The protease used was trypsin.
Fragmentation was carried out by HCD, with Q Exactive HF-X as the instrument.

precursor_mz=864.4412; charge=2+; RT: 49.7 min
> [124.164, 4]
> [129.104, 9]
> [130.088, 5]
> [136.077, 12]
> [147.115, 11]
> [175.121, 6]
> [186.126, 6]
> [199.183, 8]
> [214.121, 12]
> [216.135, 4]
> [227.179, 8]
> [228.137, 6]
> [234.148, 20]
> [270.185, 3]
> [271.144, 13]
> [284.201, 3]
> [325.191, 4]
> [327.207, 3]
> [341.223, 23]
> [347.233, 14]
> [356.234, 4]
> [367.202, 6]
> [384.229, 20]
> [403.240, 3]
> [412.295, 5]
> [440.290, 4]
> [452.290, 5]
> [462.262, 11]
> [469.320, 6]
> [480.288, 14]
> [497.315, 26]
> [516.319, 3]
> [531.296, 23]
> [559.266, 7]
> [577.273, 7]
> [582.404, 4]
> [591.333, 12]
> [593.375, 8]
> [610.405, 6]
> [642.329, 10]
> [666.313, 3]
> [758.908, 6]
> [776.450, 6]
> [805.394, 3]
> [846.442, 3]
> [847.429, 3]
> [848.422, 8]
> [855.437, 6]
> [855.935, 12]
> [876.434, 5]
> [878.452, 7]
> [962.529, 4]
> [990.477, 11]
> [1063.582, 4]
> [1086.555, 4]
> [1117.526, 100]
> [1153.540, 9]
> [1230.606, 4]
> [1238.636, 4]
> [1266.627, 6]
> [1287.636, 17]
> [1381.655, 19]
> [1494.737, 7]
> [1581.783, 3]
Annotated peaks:
y1 +K 147.12
y2 +S 234.15
y3 +L 347.23
y4 +D 462.26
y9 1086.56
b6 642.33
b7 +Y 805.39
b8 +A 876.43
b9 +N 990.48
b10 +Y 1153.54
b10 2+ 577.27
b11 +I 1266.63
b12 +D 1381.66
b13 +L 1494.74
b14 +S 1581.78
y1-H2O 129.10
y1-NH3 130.09
y2-H2O 216.14
a11 1238.64
prec-H2O 2+ 855.44
prec-NH3 2+ 855.94
imm. Y 136.08
Top candidate: RAGLEDYANYIDLSK
Probability: 90%
Modified residues: none; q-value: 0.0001; Order not shown by the fragments: R1-D6